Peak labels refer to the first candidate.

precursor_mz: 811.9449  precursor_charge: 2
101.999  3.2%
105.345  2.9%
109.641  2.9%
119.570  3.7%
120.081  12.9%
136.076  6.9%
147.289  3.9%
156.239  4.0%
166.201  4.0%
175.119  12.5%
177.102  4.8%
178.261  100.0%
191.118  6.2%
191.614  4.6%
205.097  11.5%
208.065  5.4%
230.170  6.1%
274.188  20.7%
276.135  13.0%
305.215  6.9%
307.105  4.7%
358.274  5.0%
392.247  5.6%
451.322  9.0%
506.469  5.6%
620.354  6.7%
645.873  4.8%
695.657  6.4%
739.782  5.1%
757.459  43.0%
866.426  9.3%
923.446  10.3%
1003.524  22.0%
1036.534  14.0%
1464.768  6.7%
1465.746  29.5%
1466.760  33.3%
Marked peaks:
175.12  y1 +R
274.19  y2 +V
757.46  y7
1003.52  y9 +MD
392.25  b1 +(+304.21)-S
620.35  b3 +LD
866.43  b5 +MD
923.45  b6 +G
1036.53  b7 +I
305.22  cleaved tag
Proposed peptide: (+304.21)-SLDMDGIIAEVR
Assignment confidence: near certain, 99%
Other candidates: n/a
Mods: a TMTpro tag on the N-terminus; Formula: C63[13C]7H120N16[15N]2O23S; Intensity explained: 33%; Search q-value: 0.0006; From protein: Keratin, type II cytoskeletal 8 (Krt8, P11679); Protein's organism: Mus musculus; Neutral mass: 1621.875 Da

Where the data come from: The biological material was derived from Mus musculus. The peptides come from proteins digested with trypsin. Fragmentation was carried out by HCD, with Orbitrap Fusion Lumos as the instrument.